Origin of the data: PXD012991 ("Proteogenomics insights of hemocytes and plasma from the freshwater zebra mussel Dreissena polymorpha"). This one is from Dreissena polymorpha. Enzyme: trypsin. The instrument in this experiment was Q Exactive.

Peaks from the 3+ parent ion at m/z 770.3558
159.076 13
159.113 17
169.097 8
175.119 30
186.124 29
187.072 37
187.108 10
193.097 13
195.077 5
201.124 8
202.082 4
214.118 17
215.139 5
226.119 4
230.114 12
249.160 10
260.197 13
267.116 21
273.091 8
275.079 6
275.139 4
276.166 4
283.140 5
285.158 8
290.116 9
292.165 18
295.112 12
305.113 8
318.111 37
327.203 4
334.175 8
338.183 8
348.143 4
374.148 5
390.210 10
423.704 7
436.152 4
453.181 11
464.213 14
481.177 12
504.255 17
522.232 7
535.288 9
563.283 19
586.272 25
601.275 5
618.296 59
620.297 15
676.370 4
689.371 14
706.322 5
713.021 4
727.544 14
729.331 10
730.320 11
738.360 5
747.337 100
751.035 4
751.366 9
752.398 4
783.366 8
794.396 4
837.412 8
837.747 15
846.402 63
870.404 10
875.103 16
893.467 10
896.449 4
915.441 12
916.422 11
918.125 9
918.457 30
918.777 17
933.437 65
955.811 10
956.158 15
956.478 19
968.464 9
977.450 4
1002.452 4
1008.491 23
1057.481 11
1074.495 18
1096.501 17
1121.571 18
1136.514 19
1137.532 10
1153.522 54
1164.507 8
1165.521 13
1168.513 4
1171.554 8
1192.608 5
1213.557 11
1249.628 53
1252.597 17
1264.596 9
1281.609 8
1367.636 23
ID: GEMYIGYKDVGYSVENNNTR
Probability: 0.99
Modifications: none
Formula: C99H149N27O35S
Calculated mass: 2308.0430 Da
Error: +1.1 ppm
Matched intensity: 52%
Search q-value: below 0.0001
Taxon: Dreissena polymorpha
Neutral mass: 2308.046 Da
What each peak is:
747.337: y6
933.437: y8
846.402: y7
618.296: y5
1153.522: y10
187.072: b2
318.111: b3
175.119: y1
1367.636: y12
267.116: internal-MY-CO
1136.514: y10-NH3
1096.501: y9
1252.597: y11
504.255: y4
159.113: internal-SV-CO
464.213: internal-GYKD
159.076: a2
481.177: b4
915.441: y8-H2O
295.112: internal-MY
730.320: y6-NH3
1213.557: b11
453.181: a4
916.422: y8-NH3
1057.481: b9
187.108: internal-SV
729.331: y6-H2O
390.210: y3
290.116: a3
169.097: internal-SV-H2O
334.175: internal-YIG
423.704: y7²⁺
601.275: y5-NH3
276.166: y2
Looks chimeric with: YKGAIDC[Carbamidomethyl]TMQILK (2+, m/z 770.90): y2 260.197, b2 292.165, y8 1008.491, y9 1121.571, b10 1168.513, y10 1192.608, y11 1249.628